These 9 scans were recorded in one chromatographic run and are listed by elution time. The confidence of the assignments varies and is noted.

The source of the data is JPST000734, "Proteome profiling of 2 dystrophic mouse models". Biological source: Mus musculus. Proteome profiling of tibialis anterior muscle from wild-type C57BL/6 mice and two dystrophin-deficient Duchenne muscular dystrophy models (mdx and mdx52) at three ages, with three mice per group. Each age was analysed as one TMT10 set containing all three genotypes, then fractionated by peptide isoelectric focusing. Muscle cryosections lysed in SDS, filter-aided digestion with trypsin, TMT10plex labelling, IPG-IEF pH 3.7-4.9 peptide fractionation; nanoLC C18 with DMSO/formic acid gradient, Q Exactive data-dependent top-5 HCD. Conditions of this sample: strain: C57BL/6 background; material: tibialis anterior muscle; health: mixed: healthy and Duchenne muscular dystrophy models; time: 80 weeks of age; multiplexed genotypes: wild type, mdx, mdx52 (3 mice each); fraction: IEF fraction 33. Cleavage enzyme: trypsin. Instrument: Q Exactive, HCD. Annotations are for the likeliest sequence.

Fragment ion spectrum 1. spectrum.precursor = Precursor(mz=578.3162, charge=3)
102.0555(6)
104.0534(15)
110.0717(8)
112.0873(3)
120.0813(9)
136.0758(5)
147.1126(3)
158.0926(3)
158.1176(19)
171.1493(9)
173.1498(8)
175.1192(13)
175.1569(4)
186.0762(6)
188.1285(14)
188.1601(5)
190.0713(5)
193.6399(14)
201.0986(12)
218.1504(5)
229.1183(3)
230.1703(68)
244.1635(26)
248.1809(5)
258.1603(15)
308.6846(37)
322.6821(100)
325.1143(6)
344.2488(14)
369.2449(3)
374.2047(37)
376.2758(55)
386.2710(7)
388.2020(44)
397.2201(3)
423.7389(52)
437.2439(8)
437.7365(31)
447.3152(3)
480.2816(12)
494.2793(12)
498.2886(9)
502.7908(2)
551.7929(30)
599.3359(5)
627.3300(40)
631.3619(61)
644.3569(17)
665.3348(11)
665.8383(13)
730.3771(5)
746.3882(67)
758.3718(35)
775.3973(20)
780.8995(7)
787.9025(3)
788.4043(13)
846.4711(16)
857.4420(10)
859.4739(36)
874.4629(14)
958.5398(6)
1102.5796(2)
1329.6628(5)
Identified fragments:
- 102.0555: immonium E
- 104.0534: immonium M
- 112.0873: immonium R-17
- 193.6399: b1^2
- 229.1183: internal-LD
- 230.1703: whole tag
- 258.1603: b2^2
- 322.6821: b3^2
- 376.2758: y1
- 386.2710: b1
- 388.2020: b4^2
- 437.7365: b5^2
- 447.3152: y2
- 494.2793: b6^2
- 498.2886: b2-17
- 551.7929: b7^2
- 627.3300: b3-17
- 631.3619: y4
- 644.3569: b3
- 665.3348: y10-18^2
- 665.8383: y10-18^2 M+1
- 746.3882: y5
- 758.3718: b4-17
- 775.3973: b4
- 846.4711: a5
- 857.4420: b5-17
- 859.4739: y6
- 874.4629: b5
- 958.5398: y7
- 1102.5796: b7
- 1329.6628: y10-18
Candidate: [TMT6plex]-REEMVLDD[Dehydrated]SAK[TMT6plex], probability 70%; or [TMT6plex]-REEMVLDDS[Dehydrated]AK[TMT6plex], probability 20%
Too few site-determining ions to place the modification firmly.

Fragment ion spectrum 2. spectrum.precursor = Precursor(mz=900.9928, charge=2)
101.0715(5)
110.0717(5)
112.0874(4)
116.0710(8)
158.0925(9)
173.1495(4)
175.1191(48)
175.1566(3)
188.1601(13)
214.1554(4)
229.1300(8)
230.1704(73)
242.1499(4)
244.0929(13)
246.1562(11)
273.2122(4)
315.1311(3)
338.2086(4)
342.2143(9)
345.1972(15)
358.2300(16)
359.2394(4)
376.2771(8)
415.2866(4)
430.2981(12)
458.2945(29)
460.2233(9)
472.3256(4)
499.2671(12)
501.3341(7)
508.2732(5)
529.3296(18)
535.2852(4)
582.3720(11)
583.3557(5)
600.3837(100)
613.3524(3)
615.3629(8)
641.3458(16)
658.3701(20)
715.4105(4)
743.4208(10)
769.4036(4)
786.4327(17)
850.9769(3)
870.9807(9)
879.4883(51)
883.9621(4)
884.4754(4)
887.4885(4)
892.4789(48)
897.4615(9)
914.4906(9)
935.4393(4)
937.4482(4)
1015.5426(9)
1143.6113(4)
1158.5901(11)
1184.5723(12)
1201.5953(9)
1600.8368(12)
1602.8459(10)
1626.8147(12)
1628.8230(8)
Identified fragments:
- 101.0715: immonium Q
- 112.0874: immonium R-17
- 158.0925: y1-17
- 175.1191: y1
- 214.1554: internal-QL-28
- 229.1300: y2-17
- 230.1704: whole tag
- 242.1499: internal-QL
- 244.0929: internal-DQ
- 246.1562: y2
- 315.1311: internal-ADQ
- 342.2143: y3-17
- 359.2394: y3
- 472.3256: y4
- 499.2671: b6-18^2
- 508.2732: b6^2
- 583.3557: y5-17
- 600.3837: y5
- 641.3458: b3-17
- 658.3701: b3
- 715.4105: y6
- 769.4036: b4-17
- 786.4327: b4
- 887.4885: y8
- 892.4789: precursor-17^2
- 897.4615: b5-17
- 914.4906: b5
- 1015.5426: b6
- 1143.6113: y10
- 1184.5723: b8-17
- 1201.5953: b8
Candidate: [TMT6plex]-K[Succinyl]AEQQTADQLLAR, probability 90%
PTMs: a TMT 6/10/11-plex tag on the N-terminus and succinylation on K1 | Theoretical neutral mass: 1799.9580 Da | Precursor error: +7.2 ppm | Termini: one end was not made by the enzyme | Order not fixed by the main ion series: K1-E3

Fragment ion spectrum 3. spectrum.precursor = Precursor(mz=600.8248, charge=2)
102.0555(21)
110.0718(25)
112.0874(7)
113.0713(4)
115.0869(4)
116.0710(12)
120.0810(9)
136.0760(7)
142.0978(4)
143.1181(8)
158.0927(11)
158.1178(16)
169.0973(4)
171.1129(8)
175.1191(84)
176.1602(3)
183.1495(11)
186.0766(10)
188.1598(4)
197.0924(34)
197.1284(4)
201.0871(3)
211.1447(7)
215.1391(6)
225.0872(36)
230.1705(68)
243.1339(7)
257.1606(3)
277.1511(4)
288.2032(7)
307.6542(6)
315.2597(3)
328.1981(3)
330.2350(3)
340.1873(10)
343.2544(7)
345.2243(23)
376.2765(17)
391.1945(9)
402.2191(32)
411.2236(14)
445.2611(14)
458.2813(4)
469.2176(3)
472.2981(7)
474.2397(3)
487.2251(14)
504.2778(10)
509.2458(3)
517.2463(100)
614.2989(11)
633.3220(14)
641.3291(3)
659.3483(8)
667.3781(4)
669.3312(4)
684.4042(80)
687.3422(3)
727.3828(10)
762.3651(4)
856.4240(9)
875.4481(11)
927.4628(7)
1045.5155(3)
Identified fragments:
- 102.0555: immonium E
- 112.0874: immonium R-17
- 143.1181: internal-AV-28
- 158.0927: y1-17
- 171.1129: internal-AV
- 175.1191: y1
- 183.1495: internal-PL-28
- 201.0871: internal-EA
- 211.1447: internal-PL
- 215.1391: internal-LE-28
- 230.1705: whole tag
- 243.1339: internal-LE
- 257.1606: y2-17
- 328.1981: y3-17
- 340.1873: internal-PLE
- 345.2243: y3
- 402.2191: b2
- 411.2236: internal-PLEA
- 517.2463: b3
- 614.2989: b4
- 667.3781: y6-17
- 684.4042: y6
- 727.3828: b5
- 856.4240: b6
- 927.4628: b7
Candidate: [TMT6plex]-GDDPLEAVR, probability 75%; or anything else, probability 25%

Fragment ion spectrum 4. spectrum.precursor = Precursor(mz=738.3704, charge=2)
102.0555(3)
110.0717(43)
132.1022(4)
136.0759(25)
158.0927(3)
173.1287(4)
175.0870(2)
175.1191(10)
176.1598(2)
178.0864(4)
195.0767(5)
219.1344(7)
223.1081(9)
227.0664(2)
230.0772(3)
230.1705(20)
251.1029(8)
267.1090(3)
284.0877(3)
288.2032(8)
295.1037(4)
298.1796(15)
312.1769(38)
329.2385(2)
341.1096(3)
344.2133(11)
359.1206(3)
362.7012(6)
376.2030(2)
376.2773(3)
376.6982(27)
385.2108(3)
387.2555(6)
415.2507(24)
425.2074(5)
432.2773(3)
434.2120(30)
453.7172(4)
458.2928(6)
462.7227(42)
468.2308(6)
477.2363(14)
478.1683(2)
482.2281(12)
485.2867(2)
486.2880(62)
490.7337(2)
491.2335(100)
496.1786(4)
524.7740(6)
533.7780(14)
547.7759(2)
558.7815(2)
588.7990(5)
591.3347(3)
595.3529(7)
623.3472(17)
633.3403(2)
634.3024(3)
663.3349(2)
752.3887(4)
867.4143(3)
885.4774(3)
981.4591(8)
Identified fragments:
- 102.0555: immonium E
- 110.0717: immonium H
- 132.1022: y1
- 136.0759: immonium Y
- 219.1344: y2
- 223.1081: internal-YS-28
- 230.0772: internal-DGG
- 230.1705: whole tag
- 251.1029: internal-YS
- 267.1090: internal-HE
- 344.2133: b1
- 359.1206: internal-EDGG
- 387.2555: a2
- 415.2507: b2
- 425.2074: b6-18^2
- 434.2120: b6^2
- 453.7172: b7-18^2
- 458.2928: a3
- 462.7227: b7^2
- 482.2281: b8-18^2
- 486.2880: b3
- 491.2335: b8^2
- 547.7759: b9^2
- 595.3529: a4
- 623.3472: b4
- 752.3887: b5
- 867.4143: b6
- 981.4591: b8
Candidate: [TMT6plex]-NAAHEDGGIYSL, probability 99%
PTMs: a TMT 6/10/11-plex tag on the N-terminus | Theoretical neutral mass: 1474.7255 Da | Precursor error: +0.5 ppm | Termini: one end was not made by the enzyme | Order not fixed by the main ion series: none

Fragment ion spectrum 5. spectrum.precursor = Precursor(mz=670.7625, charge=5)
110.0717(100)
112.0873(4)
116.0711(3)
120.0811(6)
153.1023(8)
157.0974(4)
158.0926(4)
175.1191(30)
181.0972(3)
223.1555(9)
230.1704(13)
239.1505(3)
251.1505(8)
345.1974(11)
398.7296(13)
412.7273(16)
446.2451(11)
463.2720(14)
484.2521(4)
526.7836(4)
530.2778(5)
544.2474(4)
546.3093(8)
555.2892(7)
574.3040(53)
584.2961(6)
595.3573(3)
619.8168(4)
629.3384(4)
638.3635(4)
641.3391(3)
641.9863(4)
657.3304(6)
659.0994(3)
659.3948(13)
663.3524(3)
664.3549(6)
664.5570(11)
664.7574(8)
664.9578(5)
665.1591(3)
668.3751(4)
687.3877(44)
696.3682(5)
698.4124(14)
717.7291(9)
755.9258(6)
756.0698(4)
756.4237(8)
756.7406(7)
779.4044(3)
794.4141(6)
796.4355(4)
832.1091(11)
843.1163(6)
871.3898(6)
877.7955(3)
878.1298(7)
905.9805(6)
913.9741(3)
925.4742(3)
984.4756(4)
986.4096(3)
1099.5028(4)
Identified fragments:
- 110.0717: immonium H
- 112.0873: immonium R-17
- 158.0926: y1-17
- 175.1191: y1
- 223.1555: internal-LH-28
- 230.1704: whole tag
- 251.1505: internal-LH
- 345.1974: b1
- 412.7273: b5^2
- 446.2451: b2
- 526.7836: b7^2
- 546.3093: a3
- 574.3040: b3
- 584.2961: b8^2
- 619.8168: b9^2
- 659.3948: a4
- 687.3877: b4
- 878.1298: b19^3
Candidate: [TMT6plex]-DTQLHLDDALRGQDD[Dehydrated]LK[TMT6plex]EQLAMVER, probability 15%; or [TMT6plex]-DTQLHLDDALRGQD[Dehydrated]DLK[TMT6plex]EQLAMVER, probability 15%; or anything else, probability 70%
Too few site-determining ions to place the modification firmly.

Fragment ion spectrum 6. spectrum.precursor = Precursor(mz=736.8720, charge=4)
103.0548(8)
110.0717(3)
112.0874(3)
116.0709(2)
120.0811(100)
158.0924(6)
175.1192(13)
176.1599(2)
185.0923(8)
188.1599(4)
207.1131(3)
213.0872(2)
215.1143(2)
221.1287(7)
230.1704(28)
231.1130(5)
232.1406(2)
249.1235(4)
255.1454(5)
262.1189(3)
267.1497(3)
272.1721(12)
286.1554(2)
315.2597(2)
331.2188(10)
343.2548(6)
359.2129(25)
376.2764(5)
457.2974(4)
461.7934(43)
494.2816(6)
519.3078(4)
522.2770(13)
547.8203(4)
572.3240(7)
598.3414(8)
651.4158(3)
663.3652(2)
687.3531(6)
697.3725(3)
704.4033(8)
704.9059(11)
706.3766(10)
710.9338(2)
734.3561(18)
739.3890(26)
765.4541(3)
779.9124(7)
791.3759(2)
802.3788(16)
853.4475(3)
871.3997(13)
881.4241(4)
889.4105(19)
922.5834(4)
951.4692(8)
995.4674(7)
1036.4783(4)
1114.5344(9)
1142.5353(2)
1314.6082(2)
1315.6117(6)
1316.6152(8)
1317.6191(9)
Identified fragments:
- 110.0717: immonium H
- 112.0874: immonium R-17
- 120.0811: immonium F
- 158.0924: y1-17
- 175.1192: y1
- 221.1287: internal-FT-28
- 230.1704: whole tag
- 231.1130: internal-FT-18
- 249.1235: internal-FT
- 255.1454: y2-17
- 272.1721: y2
- 315.2597: a1
- 343.2548: b1
- 457.2974: b2
- 461.7934: y6^2
- 519.3078: y7^2
- 547.8203: y8^2
- 572.3240: b3
- 598.3414: y9^2
- 651.4158: internal-GK[TMT6plex]HV
- 687.3531: b4
- 697.3725: y11-18^2
- 706.3766: y11^2
- 779.9124: y12^2
- 802.3788: b5
- 853.4475: y13^2
- 871.3997: b6-18
- 889.4105: b6
- 922.5834: y6
- 1036.4783: b7
Candidate: [TMT6plex]-INDDDSFTTFFSETGN[Deamidated]GK[TMT6plex]HVPR as its M+1 isotope, probability 90%
PTMs: a TMT 6/10/11-plex tag on the N-terminus, deamidation on N16 and a TMT 6/10/11-plex tag on K18 | Theoretical neutral mass: 2942.4452 Da | Order not fixed by the main ion series: S12-E13, G17-V20

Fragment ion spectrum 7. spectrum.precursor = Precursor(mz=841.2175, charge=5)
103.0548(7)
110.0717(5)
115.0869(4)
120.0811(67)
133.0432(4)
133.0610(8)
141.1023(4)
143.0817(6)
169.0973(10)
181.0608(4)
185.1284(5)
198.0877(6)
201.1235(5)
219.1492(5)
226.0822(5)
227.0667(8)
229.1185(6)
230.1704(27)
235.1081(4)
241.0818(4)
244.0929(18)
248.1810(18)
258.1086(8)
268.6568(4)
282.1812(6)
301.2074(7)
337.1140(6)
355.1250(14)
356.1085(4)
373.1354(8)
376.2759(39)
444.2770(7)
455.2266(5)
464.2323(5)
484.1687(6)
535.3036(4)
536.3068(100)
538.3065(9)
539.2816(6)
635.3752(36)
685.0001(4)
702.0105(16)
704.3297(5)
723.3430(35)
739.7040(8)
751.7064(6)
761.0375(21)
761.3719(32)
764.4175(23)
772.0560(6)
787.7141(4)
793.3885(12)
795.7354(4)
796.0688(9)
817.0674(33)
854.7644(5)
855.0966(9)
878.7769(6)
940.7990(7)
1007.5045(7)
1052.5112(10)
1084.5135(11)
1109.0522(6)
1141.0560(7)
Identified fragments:
- 110.0717: immonium H
- 120.0811: immonium F
- 133.0432: immonium C(cam)
- 230.1704: whole tag
- 258.1086: internal-AAD
- 268.6568: y2^2
- 282.1812: internal-LPA
- 355.1250: internal-EDQ-18
- 373.1354: internal-EDQ
- 376.2759: y1
- 536.3068: y2
- 539.2816: internal-PAIAAD
- 635.3752: y3
- 764.4175: y4
- 1007.5045: y6
Candidate: [TMT6plex]-K[Succinyl]AHC[Carbamidomethyl]LSEVEHDTM[Oxidation]PADLPAIAADFVEDQEVC[Carbamidomethyl]K[TMT6plex] as its M+2 isotope, probability 30%; or anything else, probability 70%

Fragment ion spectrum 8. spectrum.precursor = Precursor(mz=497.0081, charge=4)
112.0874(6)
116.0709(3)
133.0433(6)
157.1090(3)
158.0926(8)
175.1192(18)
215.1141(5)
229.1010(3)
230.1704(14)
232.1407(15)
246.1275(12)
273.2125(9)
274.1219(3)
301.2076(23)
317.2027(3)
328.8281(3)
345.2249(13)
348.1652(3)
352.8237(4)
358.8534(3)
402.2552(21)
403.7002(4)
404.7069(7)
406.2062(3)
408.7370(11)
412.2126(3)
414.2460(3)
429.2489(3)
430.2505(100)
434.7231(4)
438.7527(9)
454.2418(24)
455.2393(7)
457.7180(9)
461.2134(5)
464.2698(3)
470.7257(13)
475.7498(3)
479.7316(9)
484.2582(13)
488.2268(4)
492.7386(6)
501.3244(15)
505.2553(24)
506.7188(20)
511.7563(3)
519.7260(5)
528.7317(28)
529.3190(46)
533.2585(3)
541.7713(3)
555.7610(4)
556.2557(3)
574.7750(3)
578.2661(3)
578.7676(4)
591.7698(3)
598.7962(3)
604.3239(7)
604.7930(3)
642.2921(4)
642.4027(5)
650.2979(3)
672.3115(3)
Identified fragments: -
Candidate: no reliable match

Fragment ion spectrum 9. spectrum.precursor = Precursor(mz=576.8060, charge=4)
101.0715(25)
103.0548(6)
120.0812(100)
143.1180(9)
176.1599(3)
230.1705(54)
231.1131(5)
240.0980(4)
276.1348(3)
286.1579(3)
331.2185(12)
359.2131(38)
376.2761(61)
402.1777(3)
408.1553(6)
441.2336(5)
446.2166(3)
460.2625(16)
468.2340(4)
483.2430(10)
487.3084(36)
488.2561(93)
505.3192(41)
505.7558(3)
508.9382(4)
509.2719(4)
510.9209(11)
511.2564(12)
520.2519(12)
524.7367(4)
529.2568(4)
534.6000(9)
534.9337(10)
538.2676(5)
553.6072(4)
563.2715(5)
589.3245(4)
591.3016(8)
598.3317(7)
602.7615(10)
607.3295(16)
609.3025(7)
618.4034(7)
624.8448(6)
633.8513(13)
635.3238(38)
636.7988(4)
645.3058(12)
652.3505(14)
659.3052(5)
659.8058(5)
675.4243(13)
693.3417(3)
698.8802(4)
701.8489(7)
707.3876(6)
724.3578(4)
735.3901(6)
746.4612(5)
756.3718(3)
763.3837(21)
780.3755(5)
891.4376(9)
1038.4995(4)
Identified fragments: -
Candidate: unidentified